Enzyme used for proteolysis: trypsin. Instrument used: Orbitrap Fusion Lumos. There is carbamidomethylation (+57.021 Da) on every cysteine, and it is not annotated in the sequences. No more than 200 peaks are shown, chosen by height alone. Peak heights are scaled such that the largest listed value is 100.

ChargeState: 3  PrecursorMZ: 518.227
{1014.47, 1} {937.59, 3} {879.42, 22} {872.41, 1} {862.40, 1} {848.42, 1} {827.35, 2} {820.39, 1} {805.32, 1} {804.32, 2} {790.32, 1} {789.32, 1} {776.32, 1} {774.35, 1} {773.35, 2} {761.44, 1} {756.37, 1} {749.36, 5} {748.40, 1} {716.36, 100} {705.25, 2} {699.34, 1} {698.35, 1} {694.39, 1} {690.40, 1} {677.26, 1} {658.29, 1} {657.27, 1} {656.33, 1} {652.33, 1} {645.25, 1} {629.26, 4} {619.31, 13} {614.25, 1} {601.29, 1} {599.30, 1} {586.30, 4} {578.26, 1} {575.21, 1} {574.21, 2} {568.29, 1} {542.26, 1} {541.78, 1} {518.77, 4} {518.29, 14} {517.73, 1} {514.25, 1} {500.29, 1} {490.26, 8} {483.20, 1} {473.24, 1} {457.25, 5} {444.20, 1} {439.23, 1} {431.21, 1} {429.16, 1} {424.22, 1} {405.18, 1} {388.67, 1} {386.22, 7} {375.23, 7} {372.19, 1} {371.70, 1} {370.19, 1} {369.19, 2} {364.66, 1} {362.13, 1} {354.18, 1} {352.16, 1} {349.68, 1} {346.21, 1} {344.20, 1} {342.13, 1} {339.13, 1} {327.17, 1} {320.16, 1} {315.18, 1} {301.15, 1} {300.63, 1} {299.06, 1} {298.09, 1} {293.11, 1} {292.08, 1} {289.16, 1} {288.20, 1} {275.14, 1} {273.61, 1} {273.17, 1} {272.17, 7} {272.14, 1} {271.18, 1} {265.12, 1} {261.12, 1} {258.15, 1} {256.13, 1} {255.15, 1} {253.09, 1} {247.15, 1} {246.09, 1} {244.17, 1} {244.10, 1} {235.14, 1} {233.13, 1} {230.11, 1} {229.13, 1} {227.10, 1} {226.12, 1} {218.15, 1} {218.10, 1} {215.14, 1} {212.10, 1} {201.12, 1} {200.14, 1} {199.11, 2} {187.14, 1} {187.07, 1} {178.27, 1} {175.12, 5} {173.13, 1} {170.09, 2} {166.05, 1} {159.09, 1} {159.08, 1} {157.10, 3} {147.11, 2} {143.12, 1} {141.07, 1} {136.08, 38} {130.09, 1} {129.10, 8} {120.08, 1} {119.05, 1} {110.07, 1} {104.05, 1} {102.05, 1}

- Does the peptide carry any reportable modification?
  No, none.

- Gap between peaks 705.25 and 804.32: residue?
  That is a gap of 99.07, so it matches valine (V) (residue mass 99.07).

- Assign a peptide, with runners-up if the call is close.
  1. FEHCMVYEAPNR (99%)

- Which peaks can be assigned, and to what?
  175.12: y1 +R
289.16: y2 +N
386.22: y3 +P
457.25: y4 +A
229.13: y4 2+
586.30: y5 +E
749.36: y6 +Y
848.42: y7 +V
574.21: b4
705.25: b5 +M
804.32: b6 +V
272.14: y2-NH3
369.19: y3-NH3
568.29: y5-H2O
677.26: a5
776.32: a6
102.05: immonium E
104.05: immonium M
110.07: immonium H
120.08: immonium F
136.08: immonium Y
370.19: y3-NH3 13C
575.21: b4 13C
805.32: b6 13C
Further peaks fit a co-eluting peptide: GVYPEDSLR (2+), giving b2 157.10, y2 288.20, b3 320.16, y3 375.23, y4 490.26, y5 619.31, y6 716.36, y7 879.42